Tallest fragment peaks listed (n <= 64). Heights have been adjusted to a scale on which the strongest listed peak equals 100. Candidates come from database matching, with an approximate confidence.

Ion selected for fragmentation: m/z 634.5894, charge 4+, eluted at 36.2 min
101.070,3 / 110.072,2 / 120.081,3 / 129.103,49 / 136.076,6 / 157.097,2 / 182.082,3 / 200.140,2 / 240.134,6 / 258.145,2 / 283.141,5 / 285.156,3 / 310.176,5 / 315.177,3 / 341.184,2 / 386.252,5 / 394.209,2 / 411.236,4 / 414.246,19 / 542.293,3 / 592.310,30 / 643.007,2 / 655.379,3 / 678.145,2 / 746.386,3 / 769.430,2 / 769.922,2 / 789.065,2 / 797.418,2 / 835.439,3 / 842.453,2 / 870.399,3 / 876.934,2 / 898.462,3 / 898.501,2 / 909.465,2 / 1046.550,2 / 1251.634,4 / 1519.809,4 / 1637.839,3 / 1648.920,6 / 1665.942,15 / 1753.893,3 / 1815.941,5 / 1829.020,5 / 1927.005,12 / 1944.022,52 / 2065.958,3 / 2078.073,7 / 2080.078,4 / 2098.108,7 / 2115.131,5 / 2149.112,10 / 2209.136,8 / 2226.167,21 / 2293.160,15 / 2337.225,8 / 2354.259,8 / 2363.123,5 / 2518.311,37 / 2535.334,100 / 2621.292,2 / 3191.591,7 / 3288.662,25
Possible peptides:
#1 KEQGVLKDFLKNHKYDPGQKY (very high)
Mods: none | Error: +0.1 ppm | Explained intensity: 58% | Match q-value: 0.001 | Organism: Mus musculus | Precursor neutral mass: 2534.328 Da
Annotated peaks: 101.070 [Imm-Q], 110.072 [Imm-H], 120.081 [Imm-F], 136.076 [Imm-Y], 182.082 [y1], 240.134 [b2-H2O], 258.145 [b2], 283.141 [int PGQ], 285.156 [int QGV], 310.176 [y2], 411.236 [int PGQK], 542.293 [b5], 592.310 [y5], 655.379 [b6], 769.430 [b13++], 870.399 [y7], 876.934 [y14++], 898.501 [b8], 1637.839 [y13], 1648.920 [b14-NH3], 1665.942 [b14], 1829.020 [b15], 1927.005 [b16-NH3], 1944.022 [b16], 2098.108 [b18], 2209.136 [b19-NH3], 2226.167 [b19], 2337.225 [b20-NH3], 2354.259 [b20], 2535.334 [parent]

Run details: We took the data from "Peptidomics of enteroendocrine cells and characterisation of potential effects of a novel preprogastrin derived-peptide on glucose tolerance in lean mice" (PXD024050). Sample source (organism): Mus musculus. The spectra come from peptides that were not subjected to protease digestion. The instrument used was Q Exactive.